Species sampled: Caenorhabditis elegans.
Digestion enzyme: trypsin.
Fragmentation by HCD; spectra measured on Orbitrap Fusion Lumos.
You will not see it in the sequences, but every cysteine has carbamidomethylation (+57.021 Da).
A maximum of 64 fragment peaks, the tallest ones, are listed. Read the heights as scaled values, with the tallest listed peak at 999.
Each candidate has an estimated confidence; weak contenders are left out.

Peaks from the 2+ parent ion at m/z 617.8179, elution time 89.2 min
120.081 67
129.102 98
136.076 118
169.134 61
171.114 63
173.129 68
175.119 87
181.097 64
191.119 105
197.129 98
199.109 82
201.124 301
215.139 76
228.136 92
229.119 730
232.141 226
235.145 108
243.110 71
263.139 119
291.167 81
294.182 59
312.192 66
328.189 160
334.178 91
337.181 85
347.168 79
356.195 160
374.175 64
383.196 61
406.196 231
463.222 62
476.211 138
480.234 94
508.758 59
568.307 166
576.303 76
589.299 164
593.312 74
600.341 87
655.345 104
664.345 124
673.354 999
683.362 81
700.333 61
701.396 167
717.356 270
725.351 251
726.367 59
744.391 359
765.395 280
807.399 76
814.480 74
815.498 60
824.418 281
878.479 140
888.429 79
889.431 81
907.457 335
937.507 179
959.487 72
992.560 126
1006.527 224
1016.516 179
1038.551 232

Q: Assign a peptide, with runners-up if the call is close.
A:
- VEVYAPGLN[Deamidated]GSK	0.99

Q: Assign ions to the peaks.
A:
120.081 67 n/a
129.102 98 y1-18
136.076 118 immonium Y
169.134 61 n/a
171.114 63 int GL
173.129 68 n/a
175.119 87 n/a
181.097 64 n/a
191.119 105 n/a
197.129 98 n/a
199.109 82 n/a
201.124 301 a2
215.139 76 n/a
228.136 92 n/a
229.119 730 b2
232.141 226 n/a
235.145 108 int VY-28
243.110 71 n/a
263.139 119 int VY
291.167 81 y3
294.182 59 n/a
312.192 66 n/a
328.189 160 b3
334.178 91 int VYA
337.181 85 y7(2+)
347.168 79 n/a
356.195 160 n/a
374.175 64 n/a
383.196 61 int PGLN[Deamidated]
406.196 231 y4
463.222 62 int EVYA
476.211 138 n/a
480.234 94 n/a
508.758 59 n/a
568.307 166 n/a
576.303 76 y6
589.299 164 n/a
593.312 74 n/a
600.341 87 n/a
655.345 104 y7-18
664.345 124 n/a
673.354 999 y7
683.362 81 n/a
700.333 61 n/a
701.396 167 n/a
717.356 270 n/a
725.351 251 n/a
726.367 59 n/a
744.391 359 y8
765.395 280 n/a
807.399 76 n/a
814.480 74 n/a
815.498 60 n/a
824.418 281 n/a
878.479 140 n/a
888.429 79 n/a
889.431 81 n/a
907.457 335 y9
937.507 179 n/a
959.487 72 n/a
992.560 126 n/a
1006.527 224 y10
1016.516 179 n/a
1038.551 232 n/a

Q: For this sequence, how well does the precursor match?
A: The deviation from the calculated m/z of 617.8193 is -2.3 ppm.

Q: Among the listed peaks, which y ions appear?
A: y3, y4, y6, y7, y8, y9 and y10.

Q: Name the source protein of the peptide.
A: GM2 Activator Protein family member (gmap-1, G5ECE7), residues 77 to 88.

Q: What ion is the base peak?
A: The identity of the m/z 673.354 peak is y7: the last 7 residues (PGLNGSK), charge 1+.